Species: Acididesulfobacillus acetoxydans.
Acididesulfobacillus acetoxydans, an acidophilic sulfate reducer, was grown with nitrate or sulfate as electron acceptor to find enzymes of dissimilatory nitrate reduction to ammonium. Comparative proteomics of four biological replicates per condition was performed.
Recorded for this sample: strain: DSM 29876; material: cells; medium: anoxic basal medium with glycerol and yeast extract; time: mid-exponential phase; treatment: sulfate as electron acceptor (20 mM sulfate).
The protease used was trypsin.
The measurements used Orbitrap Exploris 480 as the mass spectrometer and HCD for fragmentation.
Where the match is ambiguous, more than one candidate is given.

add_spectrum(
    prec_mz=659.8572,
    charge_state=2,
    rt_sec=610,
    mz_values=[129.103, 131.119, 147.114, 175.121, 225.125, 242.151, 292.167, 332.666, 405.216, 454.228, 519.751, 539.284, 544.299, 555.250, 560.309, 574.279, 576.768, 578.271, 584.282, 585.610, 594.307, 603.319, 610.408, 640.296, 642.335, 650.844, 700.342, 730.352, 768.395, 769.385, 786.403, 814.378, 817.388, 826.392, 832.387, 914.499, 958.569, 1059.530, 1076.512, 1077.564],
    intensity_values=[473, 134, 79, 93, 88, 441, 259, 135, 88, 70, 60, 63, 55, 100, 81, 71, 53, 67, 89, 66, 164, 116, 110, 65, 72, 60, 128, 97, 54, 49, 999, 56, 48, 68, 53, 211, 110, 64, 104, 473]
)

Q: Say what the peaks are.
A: 147.114: y1 +K | 560.309: y5 | 786.403: y7 +PE | 914.499: y8 +K | 1077.564: y9 +Y | 539.284: y9(2+) | 603.319: y10(2+) +Q | 242.151: b2 +IQ | 405.216: b3 +Y | 129.103: y1-H2O | 768.395: y7-H2O | 769.385: y7-NH3 | 594.307: y10-H2O(2+) | 225.125: b2-NH3 | 292.167: YK internal | 640.296: PEGENL internal

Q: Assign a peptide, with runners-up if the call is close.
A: {"IQYKPEGENLK": "99%"}